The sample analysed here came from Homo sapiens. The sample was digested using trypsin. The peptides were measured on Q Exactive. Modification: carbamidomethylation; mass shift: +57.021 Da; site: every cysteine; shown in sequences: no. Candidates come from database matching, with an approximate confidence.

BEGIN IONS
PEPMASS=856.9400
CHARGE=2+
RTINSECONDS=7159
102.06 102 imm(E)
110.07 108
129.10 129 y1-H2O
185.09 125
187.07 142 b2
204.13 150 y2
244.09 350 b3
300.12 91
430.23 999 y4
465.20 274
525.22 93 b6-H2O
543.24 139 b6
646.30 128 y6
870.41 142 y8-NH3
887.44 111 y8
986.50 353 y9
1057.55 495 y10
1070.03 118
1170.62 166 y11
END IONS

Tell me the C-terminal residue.
K (lysine).

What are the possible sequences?
DAGEGLLAVQITDPEGK
Confidence: 99%

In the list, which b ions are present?
b2, b3 and b6.